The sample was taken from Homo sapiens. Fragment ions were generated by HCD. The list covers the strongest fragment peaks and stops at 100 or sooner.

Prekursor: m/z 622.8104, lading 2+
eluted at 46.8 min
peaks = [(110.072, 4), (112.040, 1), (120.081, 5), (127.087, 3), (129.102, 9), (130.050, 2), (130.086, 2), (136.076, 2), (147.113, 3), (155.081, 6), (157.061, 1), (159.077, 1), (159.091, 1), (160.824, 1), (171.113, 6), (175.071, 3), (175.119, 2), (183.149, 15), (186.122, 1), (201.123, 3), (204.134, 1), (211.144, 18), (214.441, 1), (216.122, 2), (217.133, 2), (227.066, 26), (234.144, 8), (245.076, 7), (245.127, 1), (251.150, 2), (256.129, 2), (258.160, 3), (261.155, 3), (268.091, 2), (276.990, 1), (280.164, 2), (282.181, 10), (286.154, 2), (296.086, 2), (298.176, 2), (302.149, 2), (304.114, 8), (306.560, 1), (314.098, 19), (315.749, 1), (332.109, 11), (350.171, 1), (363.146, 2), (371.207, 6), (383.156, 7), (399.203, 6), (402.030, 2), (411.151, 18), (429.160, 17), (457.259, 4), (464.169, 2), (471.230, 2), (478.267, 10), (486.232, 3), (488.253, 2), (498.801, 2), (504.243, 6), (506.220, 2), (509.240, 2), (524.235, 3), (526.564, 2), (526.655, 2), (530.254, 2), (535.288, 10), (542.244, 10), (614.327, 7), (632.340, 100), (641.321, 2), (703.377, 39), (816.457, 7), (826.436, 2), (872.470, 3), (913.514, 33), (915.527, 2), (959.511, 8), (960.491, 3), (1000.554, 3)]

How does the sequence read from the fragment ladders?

Precursor m/z = 622.8104, charge = 2+, neutral mass = 1243.606 Da.

The y-ion series, read from the C-terminus, with a start of 19.018 (water plus a proton):
y1 147.113: +128.095 = K
y2 234.144: +87.031 = S
y4 478.267: +244.123 = a gap consistent with F + P, or L/I + M
y5 535.288: +57.021 = G
y6 632.340: +97.052 = P
y7 703.377: +71.037 = A
y8 816.457: +113.080 = L/I
y9 913.514: +97.057 = P
y10 1000.554: +87.040 = S
Delta (MH+ - last y): 244.06 = a gap consistent with D + E

b series, N-terminal end first, starting from the mass of a proton (1.007):
b1 130.050: +129.043 = tentatively E
b2 245.076: +115.026 = D
b3 332.109: +87.033 = S
b4 429.160: +97.051 = P
b5 542.244: +113.084 = L/I

Partial sequence: [gap 129.043]DSPLAPG[gap 244.123]SK. I and L are not distinguished.

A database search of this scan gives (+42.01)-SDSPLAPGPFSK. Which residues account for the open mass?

129.043 Da is (+42.01)-S, whose residues add up to 129.043.
244.123 Da is PF, whose residues add up to 244.121.
The peptide's calculated mass is 1243.608 Da.

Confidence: 0.99
Fragment assignments: 120.081: immonium F | 127.087: PG-CO internal | 129.102: y1-H2O | 130.050: b1 | 130.086: y1-NH3 | 147.113: y1 | 155.081: PG internal | 183.149: PL-CO internal | 211.144: PL internal | 217.133: PF-CO internal | 227.066: b2-H2O | 234.144: y2 | 245.076: b2 | 245.127: PF internal | 280.164: SPL-H2O internal | 282.181: PLA internal | 298.176: SPL internal | 302.149: GPF internal | 304.114: a3 | 314.098: b3-H2O | 332.109: b3 | 399.203: PGPF internal | 411.151: b4-H2O | 429.160: b4 | 457.259: y9++ | 478.267: y4 | 486.232: PGPFS internal | 524.235: b5-H2O | 535.288: y5 | 542.244: b5 | 614.327: y6-H2O | 632.340: y6 | 703.377: y7 | 816.457: y8 | 913.514: y9 | 1000.554: y10